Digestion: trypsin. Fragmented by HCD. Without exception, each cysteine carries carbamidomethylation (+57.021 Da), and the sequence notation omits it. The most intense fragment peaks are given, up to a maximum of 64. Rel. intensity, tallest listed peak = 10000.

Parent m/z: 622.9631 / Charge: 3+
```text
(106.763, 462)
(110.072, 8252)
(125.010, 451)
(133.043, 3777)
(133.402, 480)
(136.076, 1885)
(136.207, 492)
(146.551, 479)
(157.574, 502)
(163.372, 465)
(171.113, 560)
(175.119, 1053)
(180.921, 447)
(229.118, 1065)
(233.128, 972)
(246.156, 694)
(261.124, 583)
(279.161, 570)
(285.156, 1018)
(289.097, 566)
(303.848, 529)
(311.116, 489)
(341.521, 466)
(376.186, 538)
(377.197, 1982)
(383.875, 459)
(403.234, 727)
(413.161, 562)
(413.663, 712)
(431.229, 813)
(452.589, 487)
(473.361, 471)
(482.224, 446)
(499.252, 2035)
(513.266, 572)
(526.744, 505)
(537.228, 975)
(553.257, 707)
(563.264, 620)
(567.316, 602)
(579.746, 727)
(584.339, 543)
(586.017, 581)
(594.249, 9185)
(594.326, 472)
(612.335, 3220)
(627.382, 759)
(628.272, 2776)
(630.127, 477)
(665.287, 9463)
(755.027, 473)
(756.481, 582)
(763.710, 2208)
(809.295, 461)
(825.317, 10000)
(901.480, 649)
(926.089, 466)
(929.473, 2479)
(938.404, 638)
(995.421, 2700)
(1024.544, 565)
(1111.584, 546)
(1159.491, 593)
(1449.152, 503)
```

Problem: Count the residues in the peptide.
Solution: 17 residues long.

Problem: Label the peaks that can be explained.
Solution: [(133.043, "imm. C(cam)"), (136.076, "imm. Y"), (171.113, "internal GL"), (175.119, "y1"), (229.118, "b2"), (233.128, "internal PY-28"), (246.156, "y2"), (261.124, "internal PY"), (285.156, "internal NGL"), (289.097, "internal CAG"), (377.197, "y3"), (413.161, "y7^2"), (431.229, "internal GLPY"), (482.224, "b5-17"), (499.252, "b5"), (537.228, "y4"), (579.746, "y10^2"), (584.339, "a6"), (594.249, "y5"), (594.326, "b6-18"), (612.335, "b6"), (628.272, "y11^2"), (665.287, "y6"), (825.317, "y7"), (901.480, "a9"), (929.473, "b9"), (938.404, "y8"), (995.421, "y9"), (1024.544, "b10-18")]

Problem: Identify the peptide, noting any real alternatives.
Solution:
1. LDVNGLPYGLCAGCMAR [99%]

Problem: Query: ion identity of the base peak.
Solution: m/z 825.317 is identified as y7, representing the last 7 residues (CAGCMAR), charge 1+.